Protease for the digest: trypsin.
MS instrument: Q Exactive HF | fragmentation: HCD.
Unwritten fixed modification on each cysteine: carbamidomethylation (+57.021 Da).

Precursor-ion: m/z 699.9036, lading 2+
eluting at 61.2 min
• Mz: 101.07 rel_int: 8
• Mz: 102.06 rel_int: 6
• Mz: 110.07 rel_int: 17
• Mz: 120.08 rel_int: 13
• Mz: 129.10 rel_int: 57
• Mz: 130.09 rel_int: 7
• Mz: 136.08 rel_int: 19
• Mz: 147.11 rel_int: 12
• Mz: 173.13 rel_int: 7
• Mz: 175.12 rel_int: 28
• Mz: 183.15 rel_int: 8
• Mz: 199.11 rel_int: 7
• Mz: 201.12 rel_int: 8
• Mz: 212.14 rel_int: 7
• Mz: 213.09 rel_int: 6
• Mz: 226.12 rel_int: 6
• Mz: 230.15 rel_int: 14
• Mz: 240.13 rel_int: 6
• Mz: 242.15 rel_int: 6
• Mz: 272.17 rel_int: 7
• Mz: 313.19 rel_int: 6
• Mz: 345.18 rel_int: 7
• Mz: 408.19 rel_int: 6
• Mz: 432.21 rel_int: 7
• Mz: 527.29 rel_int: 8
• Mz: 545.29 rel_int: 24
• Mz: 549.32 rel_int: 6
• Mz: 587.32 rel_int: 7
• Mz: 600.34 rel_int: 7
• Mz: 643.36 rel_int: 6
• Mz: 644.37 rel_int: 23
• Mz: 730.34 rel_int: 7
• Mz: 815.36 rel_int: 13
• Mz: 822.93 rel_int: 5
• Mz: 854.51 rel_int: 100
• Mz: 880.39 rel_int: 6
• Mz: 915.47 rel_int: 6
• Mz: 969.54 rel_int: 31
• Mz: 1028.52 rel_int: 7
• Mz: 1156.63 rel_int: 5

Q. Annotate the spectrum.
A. {"173.13": "a2", "175.12": "y1", "199.11": "internal-PT", "201.12": "b2", "212.14": "internal-TK-H2O", "213.09": "internal-DP", "230.15": "internal-TK", "345.18": "internal-TKD", "432.21": "internal-STKD", "527.29": "b5-H2O", "545.29": "b5", "549.32": "y10²⁺", "643.36": "y12²⁺", "644.37": "y6", "854.51": "y8", "969.54": "y9"}

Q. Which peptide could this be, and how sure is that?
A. LSTKDPLPTIASR (99%)

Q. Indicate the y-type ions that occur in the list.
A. y1, y6, y8, y9, y10 and y12.

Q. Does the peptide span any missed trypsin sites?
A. 1, after K4.

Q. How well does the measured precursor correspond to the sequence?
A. Calculated m/z: 699.9012; error: +3.4 ppm.